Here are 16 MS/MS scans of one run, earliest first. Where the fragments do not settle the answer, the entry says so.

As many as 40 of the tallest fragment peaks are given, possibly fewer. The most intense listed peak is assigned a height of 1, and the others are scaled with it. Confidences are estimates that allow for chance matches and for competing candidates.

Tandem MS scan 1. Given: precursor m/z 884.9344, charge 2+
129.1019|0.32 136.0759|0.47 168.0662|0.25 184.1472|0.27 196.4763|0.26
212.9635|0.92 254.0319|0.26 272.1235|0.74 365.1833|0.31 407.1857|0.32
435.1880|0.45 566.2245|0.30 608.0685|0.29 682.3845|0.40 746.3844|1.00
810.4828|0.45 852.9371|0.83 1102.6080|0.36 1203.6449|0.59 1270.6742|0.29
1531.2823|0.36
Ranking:
  N[+0.9840]GVYMTDIKPQGVAM[+15.9949]K (prob. 0.85)
Fragment assignments:
mz,ion
365.18,y3 +AM[+15.9949]K
746.38,y7
1102.61,y10 +DIK
1203.64,y11 +T
272.12,b3 +N[+0.9840]GV
435.19,b4 +Y
566.22,b5 +M
129.10,y1-H2O
682.38,y7-CH4SO
810.48,y8-CH4SO
1270.67,y12-CH4SO
852.94,precursor-CH4SO^2+
136.08,immonium Y

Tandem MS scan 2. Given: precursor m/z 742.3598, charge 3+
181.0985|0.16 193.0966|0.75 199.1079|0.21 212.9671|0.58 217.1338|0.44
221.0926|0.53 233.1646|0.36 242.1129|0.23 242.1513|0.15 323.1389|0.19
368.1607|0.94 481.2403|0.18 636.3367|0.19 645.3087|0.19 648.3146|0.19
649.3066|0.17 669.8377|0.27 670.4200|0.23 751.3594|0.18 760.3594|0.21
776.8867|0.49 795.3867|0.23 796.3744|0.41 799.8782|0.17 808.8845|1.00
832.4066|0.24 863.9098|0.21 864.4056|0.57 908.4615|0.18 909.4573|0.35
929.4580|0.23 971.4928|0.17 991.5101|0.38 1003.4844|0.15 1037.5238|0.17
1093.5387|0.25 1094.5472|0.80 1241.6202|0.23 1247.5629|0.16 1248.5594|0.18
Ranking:
  GYFIQPTVFGDVQDGM[+15.9949]TIAK with a sodium ion in place of a proton (+21.982 Da) (unlocalised) (prob. 0.40)
Fragment assignments:
mz,ion
636.34,y6
751.36,y7 +D
760.36,y14^2+
808.88,y15^2+ +P
929.46,y17^2+ +IQ
221.09,b2 +GY
368.16,b3 +F
481.24,b4 +I
1247.56,b11
776.89,y15-CH4SO^2+
799.88,y15-H2O^2+
863.91,y16-H2O^2+
864.41,y16-NH3^2+
1093.54,b10-NH3
193.10,a2
181.10,PT-H2O internal
199.11,PT internal
242.15,IQ internal
1248.56,b11 M+1

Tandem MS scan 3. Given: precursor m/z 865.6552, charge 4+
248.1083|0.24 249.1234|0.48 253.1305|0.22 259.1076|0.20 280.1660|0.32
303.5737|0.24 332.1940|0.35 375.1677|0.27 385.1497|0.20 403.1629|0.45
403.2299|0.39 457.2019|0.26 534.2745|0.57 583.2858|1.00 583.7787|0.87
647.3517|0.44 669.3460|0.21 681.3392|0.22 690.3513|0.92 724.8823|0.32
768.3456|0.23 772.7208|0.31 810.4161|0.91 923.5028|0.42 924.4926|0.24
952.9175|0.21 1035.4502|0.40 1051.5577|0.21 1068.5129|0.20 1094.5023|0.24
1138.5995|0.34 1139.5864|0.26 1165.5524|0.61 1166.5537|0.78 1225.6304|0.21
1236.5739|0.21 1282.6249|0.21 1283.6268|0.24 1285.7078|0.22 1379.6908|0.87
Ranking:
  EFGSPDGVC[+71.0371]LHSVDAAFTC[+71.0371]PGSSQLYIMAGQK via the M+2 peak (prob. 0.90)
Fragment assignments:
mz,ion
332.19,y3 +GQK
403.23,y4 +A
534.27,y5 +M
647.35,y6 +I
810.42,y7 +Y
923.50,y8 +L
1051.56,y9 +Q
1138.60,y10 +S
1225.63,y11 +S
1282.62,y12 +G
1379.69,y13 +P
690.35,y13^2+
952.92,b18^2+
681.34,y13-H2O^2+
259.11,b2-H2O
403.16,b4-H2O
249.12,a2
457.20,PGSSQ internal
1283.63,y12 M+1

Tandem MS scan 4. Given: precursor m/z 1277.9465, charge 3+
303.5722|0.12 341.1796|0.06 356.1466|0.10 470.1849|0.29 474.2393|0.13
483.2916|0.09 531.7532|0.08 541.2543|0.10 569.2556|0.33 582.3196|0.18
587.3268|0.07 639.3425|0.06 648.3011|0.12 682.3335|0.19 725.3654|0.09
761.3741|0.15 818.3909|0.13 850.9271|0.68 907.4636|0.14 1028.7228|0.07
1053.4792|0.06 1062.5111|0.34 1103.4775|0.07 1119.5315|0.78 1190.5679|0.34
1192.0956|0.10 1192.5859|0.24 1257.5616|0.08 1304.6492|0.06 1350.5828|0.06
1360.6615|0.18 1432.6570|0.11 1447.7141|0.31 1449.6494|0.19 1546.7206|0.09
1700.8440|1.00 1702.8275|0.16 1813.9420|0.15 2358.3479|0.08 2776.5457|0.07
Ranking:
  ASSTGMIIMDDVEVPEEN[+0.9840]VLPGVSGLAGPFGC[+71.0371]LNNAR (prob. 0.80)
  ASSTGMIIMDDVEVPEENVLPGVSGLAGPFGC[+71.0371]LNNAR via the M+1 peak (prob. 0.10)
The 1 Da shift has two readings: isotope or deamidation.
Fragment assignments (best match):
mz,ion
474.24,y4
587.33,y5 +L
818.39,y7 +GC[+71.0371]
1062.51,y9 +PF
531.75,y9^2+
1119.53,y10 +G
1190.57,y11 +A
1360.66,y13 +GL
1447.71,y14 +S
1700.84,y17 +PGV
850.93,y17^2+
1813.94,y18 +L
907.46,y18^2+
1192.10,y23^2+
648.30,b7
761.37,b8 +I
1350.58,b13
1449.65,b14 +V
1546.72,b15 +P
341.18,PGVS internal
356.15,PEE internal

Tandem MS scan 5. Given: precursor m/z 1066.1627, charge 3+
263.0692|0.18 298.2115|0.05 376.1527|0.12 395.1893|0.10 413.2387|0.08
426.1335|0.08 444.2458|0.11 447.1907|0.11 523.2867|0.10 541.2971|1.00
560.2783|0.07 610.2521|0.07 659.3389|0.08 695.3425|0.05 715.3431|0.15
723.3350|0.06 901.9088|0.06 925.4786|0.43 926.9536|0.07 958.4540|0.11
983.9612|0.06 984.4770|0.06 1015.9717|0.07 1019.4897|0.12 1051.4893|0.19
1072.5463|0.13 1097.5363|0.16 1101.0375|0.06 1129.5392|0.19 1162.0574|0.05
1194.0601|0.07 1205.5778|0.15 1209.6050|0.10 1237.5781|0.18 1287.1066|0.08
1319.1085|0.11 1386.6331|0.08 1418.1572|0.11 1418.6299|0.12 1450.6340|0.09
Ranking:
  ALIDM[+15.9949]YSEGVADLGEMIM[+31.9898]HFPLC[+71.0371]PPAEK (prob. 0.45)
  ALIDM[+15.9949]YSEGVADLGEM[+31.9898]IMHFPLC[+71.0371]PPAEK (prob. 0.40)
The site of the modification is ambiguous.
Fragment assignments (best match):
mz,ion
444.25,y4
541.30,y5 +P
715.34,y6 +C[+71.0371]
925.48,y8 +PL
1072.55,y9 +F
1209.61,y10 +H
901.91,y15^2+
958.45,y16^2+ +L
1015.97,y17^2+ +D
1051.49,y18^2+ +A
1101.04,y19^2+ +V
1129.54,y20^2+ +G
1194.06,y21^2+ +E
1237.58,y22^2+ +S
1319.11,y23^2+ +Y
298.21,b3 +ALI
413.24,b4 +D
560.28,b5 +M[+15.9949]
723.34,b6 +Y
523.29,y5-H2O
659.34,b6-CH4SO
695.34,a6
263.07,DM[+15.9949] internal
376.15,IDM[+15.9949] internal
395.19,PPAE internal
426.13,DM[+15.9949]Y internal

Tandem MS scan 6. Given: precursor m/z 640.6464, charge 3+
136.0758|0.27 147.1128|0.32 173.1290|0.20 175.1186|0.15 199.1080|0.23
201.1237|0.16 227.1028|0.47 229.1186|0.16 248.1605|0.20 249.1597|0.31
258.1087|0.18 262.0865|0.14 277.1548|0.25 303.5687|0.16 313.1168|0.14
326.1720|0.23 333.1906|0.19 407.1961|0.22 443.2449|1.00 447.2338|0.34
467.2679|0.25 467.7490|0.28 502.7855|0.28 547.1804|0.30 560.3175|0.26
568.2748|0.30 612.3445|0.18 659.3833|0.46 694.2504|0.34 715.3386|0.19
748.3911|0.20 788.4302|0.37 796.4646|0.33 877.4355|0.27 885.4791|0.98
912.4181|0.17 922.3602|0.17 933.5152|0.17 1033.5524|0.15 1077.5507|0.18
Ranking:
  N[+0.9840]C[+71.0371]QEFLDLPEVINWK (prob. 0.90)
  NC[+71.0371]Q[+0.9840]EFLDLPEVINWK (prob. 0.05)
The site of the modification is ambiguous.
Fragment assignments (best match):
mz,ion
147.11,y1 +K
333.19,y2 +W
447.23,y3 +N
560.32,y4 +I
659.38,y5 +V
788.43,y6 +E
885.48,y7 +P
443.24,y7^2+
547.18,b4
694.25,b5 +F
922.36,b7 +LD
262.09,a2
199.11,PE-CO internal
201.12,LD-CO internal
227.10,PE internal
229.12,LD internal
258.11,QE internal
326.17,DLP internal

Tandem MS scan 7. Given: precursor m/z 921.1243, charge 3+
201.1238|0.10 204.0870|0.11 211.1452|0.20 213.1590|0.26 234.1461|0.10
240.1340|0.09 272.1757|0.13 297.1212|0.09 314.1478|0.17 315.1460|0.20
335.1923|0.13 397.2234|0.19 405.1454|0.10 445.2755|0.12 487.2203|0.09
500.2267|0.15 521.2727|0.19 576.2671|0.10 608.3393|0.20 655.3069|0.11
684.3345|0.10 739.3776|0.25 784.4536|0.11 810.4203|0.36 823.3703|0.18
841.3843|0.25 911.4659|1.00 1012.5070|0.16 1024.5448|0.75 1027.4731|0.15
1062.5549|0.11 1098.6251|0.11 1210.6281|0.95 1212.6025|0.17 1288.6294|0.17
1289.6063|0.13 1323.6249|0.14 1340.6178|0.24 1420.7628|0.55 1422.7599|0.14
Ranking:
  EKDNPAWWQGQPIWLTAMYQGLK via the M+1 peak (prob. 0.99)
Fragment assignments:
mz,ion
445.28,y4
608.34,y5 +Y
739.38,y6 +M
810.42,y7 +A
911.47,y8 +T
1024.54,y9 +L
1210.63,y10 +W
1420.76,y12 +PI
487.22,b4
655.31,b6 +PA
841.38,b7 +W
1027.47,b8 +W
1340.62,b11 +QGQ
240.13,b2-H2O
823.37,b7-H2O
211.15,PI internal
314.15,QGQ internal
315.15,WQ internal
397.22,PIW internal
500.23,WQGQ internal

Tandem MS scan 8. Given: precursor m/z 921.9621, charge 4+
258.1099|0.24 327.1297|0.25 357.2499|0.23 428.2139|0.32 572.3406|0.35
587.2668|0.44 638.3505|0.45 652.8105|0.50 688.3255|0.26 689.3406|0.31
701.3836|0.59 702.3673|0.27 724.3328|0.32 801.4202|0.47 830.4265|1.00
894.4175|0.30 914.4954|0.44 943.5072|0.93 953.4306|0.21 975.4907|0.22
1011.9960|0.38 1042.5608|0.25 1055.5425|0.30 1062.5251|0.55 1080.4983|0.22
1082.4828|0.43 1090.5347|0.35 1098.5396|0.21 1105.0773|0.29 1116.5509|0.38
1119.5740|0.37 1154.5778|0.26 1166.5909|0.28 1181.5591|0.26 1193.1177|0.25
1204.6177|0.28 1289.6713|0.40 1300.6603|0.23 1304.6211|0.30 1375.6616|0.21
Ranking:
  VVDNPIYLSDMGAALTGAESHELQEVLEETNIPK via the M+2 peak (prob. 0.90)
Fragment assignments:
mz,ion
357.25,y3 +IPK
572.34,y5 +TN
701.38,y6 +E
830.43,y7 +E
943.51,y8 +L
1012.00,y18^2+
1062.53,y19^2+ +T
1154.58,y21^2+ +AL
428.21,b4
638.35,b6 +PI
801.42,b7 +Y
914.50,b8 +L
1116.55,b10 +SD
1304.62,b12 +MG
1375.66,b13 +A
1098.54,b10-H2O
258.11,QE internal
327.13,DNP internal

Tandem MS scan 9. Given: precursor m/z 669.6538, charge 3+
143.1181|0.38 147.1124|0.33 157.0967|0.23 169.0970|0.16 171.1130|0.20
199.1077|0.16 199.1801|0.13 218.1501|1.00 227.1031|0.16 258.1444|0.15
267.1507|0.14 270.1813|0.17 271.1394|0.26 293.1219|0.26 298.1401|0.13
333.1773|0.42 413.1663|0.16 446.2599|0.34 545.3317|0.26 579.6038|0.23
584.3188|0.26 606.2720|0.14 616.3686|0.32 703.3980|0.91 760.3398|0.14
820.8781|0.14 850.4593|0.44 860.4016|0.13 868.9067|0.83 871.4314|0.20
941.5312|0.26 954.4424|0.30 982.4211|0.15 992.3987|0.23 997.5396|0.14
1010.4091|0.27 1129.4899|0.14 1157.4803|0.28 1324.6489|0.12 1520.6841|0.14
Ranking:
  VGNPAEDFGTFFSAVIDAK and a sodium ion in place of a proton (+21.982 Da), position not fixed by the fragments (prob. 0.90)
Fragment assignments:
mz,ion
147.11,y1 +K
218.15,y2 +A
333.18,y3 +D
446.26,y4 +I
545.33,y5 +V
616.37,y6 +A
703.40,y7 +S
850.46,y8 +F
997.54,y9 +F
868.91,y16^2+
579.60,y16^3+
954.44,y18^2+ +GN
157.10,b2 +VG
271.14,b3 +N
1010.41,b10
1157.48,b11 +F
860.40,y16-NH3^2+
992.40,b10-H2O
982.42,a10
1129.49,a11
143.12,AV-CO internal
169.10,PA internal
171.11,AV internal
258.14,SAV internal

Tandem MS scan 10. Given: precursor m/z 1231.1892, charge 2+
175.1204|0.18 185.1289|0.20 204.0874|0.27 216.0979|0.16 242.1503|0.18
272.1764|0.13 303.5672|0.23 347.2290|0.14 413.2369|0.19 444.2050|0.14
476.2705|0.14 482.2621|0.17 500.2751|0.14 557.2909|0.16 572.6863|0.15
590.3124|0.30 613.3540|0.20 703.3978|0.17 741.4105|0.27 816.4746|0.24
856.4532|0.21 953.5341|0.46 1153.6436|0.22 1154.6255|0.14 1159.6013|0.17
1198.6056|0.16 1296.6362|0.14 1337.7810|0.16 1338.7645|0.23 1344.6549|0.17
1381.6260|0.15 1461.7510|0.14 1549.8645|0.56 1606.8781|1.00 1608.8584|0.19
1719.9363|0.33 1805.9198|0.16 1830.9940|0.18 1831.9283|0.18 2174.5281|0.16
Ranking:
  ALLDSLQLGPDALTVHLINEVTK via the M+1 peak (prob. 0.99)
Fragment assignments:
mz,ion
347.23,y3 +VTK
476.27,y4 +E
590.31,y5 +N
703.40,y6 +I
816.47,y7 +L
953.53,y8 +H
1153.64,y10 +TV
1337.78,y12 +AL
1549.86,y14 +PD
1606.88,y15 +G
1719.94,y16 +L
185.13,b2 +AL
413.24,b4 +LD
500.28,b5 +S
613.35,b6 +L
741.41,b7 +Q
1830.99,y17-NH3
482.26,b5-H2O
242.15,LQ internal
444.21,DSLQ internal

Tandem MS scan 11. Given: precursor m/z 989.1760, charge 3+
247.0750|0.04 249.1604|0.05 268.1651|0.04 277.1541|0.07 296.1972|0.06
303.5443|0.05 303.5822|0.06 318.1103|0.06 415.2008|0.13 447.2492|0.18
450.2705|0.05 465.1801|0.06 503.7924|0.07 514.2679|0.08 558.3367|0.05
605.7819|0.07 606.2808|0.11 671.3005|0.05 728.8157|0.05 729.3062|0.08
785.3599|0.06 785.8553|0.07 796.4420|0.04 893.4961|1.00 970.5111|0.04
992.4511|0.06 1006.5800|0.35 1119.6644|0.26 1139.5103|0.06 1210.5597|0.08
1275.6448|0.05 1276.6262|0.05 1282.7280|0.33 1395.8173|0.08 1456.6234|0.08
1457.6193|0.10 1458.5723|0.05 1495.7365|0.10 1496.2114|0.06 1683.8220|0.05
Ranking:
  GPLM[+15.9949]VNSNYFAMDLLYIIPTHIQAAR via the M+1 peak (prob. 0.95)
Fragment assignments:
mz,ion
558.34,y5
796.44,y7 +TH
893.50,y8 +P
447.25,y8^2+
1006.58,y9 +I
503.79,y9^2+
1119.66,y10 +I
1282.73,y11 +Y
1395.82,y12 +L
268.17,b3 +GPL
415.20,b4 +M[+15.9949]
514.27,b5 +V
992.45,b9
1139.51,b10 +F
1210.56,b11 +A
1456.62,b13 +MD
450.27,b5-CH4SO
247.08,MD internal
249.16,LY-CO internal
277.15,LY internal
318.11,AMD internal
465.18,FAMD internal
1457.62,b13 M+1

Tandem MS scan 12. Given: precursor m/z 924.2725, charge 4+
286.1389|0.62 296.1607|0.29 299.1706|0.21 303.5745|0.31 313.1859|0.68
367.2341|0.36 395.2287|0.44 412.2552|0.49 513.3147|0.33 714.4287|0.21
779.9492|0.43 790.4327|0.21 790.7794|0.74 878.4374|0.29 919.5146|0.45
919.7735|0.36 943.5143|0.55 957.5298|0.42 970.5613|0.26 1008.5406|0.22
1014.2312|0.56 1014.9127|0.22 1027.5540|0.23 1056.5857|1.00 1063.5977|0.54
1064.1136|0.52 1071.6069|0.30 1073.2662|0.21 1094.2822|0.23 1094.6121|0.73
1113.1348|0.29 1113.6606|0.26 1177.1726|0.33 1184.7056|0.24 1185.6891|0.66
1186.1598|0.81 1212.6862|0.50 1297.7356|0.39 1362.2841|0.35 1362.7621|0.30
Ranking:
  QLAVLGAGLM[+15.9949]GAGIAQVSVDKGLQTILKDTTLPALGR via the M+2 peak (prob. 0.85)
Fragment assignments:
mz,ion
513.31,y5
943.51,y9
1071.61,y10 +K
1184.71,y11 +L
970.56,y18^2+
1063.60,y20^2+ +SV
1113.13,y21^2+ +V
1177.17,y22^2+ +Q
1212.69,y23^2+ +A
1297.74,y25^2+ +GI
1056.59,y32^3+
1094.28,y33^3+ +L
313.19,b3 +QLA
412.26,b4 +V
1027.55,b11
296.16,b3-NH3
395.23,b4-NH3
919.51,precursor-NH3^4+
299.17,AQV internal
919.77,precursor-NH3^4+ M+1
1094.61,y33^3+ M+1

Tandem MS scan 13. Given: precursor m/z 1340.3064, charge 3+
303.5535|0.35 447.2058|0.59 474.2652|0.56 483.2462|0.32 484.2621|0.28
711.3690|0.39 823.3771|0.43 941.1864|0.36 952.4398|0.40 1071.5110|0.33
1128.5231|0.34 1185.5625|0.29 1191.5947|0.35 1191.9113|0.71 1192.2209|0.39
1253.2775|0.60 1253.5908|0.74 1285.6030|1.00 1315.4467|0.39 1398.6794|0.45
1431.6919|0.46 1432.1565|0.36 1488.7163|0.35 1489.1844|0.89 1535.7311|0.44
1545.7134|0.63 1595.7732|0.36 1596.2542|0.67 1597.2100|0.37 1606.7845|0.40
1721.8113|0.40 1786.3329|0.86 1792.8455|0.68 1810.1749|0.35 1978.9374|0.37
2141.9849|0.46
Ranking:
  IM[+15.9949]WPNGLTIDYTN[+0.9840]DLLYWADAHLGYIEFSDLEGR (prob. 0.55)
  IM[+15.9949]WPNGLTIDYTNDLLYWADAHLGYIEFSDLEGR via the M+1 peak (prob. 0.25)
The 1 Da shift has two readings: isotope or deamidation.
Fragment assignments (best match):
mz,ion
474.27,y4
952.44,y8
1285.60,y11 +GYI
1398.68,y12 +L
1535.73,y13 +H
1606.78,y14 +A
1721.81,y15 +D
1792.85,y16 +A
1978.94,y17 +W
2141.98,y18 +Y
1071.51,y18^2+
1431.69,y24^2+
1489.18,y25^2+ +D
1545.71,y26^2+ +I
1596.25,y27^2+ +T
1253.59,y32^3+
447.21,b3 +IM[+15.9949]W

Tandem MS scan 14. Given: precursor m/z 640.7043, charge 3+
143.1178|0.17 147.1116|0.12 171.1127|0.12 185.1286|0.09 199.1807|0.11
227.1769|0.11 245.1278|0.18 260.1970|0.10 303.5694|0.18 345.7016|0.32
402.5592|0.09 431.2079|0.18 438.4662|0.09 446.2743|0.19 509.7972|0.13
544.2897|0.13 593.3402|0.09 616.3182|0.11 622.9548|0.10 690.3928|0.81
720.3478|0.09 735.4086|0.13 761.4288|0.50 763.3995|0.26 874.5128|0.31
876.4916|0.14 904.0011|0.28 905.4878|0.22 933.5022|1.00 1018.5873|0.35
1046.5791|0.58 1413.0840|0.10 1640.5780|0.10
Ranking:
  IGLNETLLGIIAPFWLK, carrying a sodium ion in place of a proton (+21.982 Da) at an undetermined site (prob. 0.90)
Fragment assignments:
mz,ion
147.11,y1 +K
260.20,y2 +L
446.27,y3 +W
593.34,y4 +F
690.39,y5 +P
345.70,y5^2+
761.43,y6 +A
874.51,y7 +I
904.00,y16^2+
171.11,b2 +IG
763.40,b7
876.49,b8 +L
933.50,b9 +G
1046.58,b10 +I
143.12,a2
1018.59,a10
185.13,IA internal
245.13,PF internal
431.21,PFW internal
544.29,PFWL internal

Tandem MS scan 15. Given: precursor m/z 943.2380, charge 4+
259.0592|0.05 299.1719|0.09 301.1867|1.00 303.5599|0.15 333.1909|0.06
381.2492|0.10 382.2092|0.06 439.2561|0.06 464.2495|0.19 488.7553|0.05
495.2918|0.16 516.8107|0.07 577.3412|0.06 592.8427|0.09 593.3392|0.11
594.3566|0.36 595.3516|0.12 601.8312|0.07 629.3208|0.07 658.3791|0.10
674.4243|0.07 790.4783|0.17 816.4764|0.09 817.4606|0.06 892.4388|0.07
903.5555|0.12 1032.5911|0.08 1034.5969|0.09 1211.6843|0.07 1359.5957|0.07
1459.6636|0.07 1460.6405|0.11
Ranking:
  NPLGLVPVLETSLGQLIYESAITC[+71.0371]EYLDEAYPGK via the M+3 peak (prob. 0.90)
Fragment assignments:
mz,ion
301.19,y3 +PGK
464.25,y4 +Y
892.44,y8
1459.66,y12
382.21,b4
495.29,b5 +L
594.36,b6 +V
790.48,b8 +PV
903.56,b9 +L
1032.59,b10 +E
577.34,b6-NH3
299.17,LGQ internal
381.25,PLGL internal
439.26,PVLE internal

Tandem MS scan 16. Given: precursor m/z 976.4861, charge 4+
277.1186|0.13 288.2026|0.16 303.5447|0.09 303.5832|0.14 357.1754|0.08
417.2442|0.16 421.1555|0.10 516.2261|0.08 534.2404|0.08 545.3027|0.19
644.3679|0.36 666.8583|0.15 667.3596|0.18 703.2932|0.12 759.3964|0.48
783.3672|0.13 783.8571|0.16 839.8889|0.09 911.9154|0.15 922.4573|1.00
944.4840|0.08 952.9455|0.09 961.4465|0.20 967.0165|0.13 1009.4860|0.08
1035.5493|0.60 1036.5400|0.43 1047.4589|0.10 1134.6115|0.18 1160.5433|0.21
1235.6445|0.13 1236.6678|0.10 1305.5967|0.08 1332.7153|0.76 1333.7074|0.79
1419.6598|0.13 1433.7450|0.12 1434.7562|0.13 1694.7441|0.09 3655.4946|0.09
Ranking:
  DLMDDLKSELSGNFEQVILGMMTPTVLYDVQELR via the M+3 peak (prob. 0.99)
Fragment assignments:
mz,ion
288.20,y2 +LR
417.24,y3 +E
545.30,y4 +Q
644.37,y5 +V
759.40,y6 +D
922.46,y7 +Y
1035.55,y8 +L
1134.61,y9 +V
1235.64,y10 +T
1332.72,y11 +P
666.86,y11^2+
1433.75,y12 +T
703.29,b6
1047.46,b9 +KSE
1160.54,b10 +L
783.37,b14^2+
1694.74,b15 +E
911.92,b16^2+ +Q
961.45,b17^2+ +V
952.95,b17-NH3^2+
1009.49,b18-NH3^2+
277.12,FE internal
357.18,EQV internal
421.16,GMMT internal
667.36,y11^2+ M+1
1333.71,y11 M+1
1434.76,y12 M+1

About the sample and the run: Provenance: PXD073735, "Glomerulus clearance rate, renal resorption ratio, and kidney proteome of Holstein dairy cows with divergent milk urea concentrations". The origin of the sample is Bos taurus. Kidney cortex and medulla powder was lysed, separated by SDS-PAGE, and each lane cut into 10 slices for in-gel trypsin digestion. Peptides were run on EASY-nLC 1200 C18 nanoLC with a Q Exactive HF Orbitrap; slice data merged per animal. Conditions of this sample: strain: German Holstein; material: kidney cortex and medulla; medium: total mixed ration, 15% crude protein. The protein sample was treated with trypsin for digestion. Instrument of acquisition: Q Exactive HF.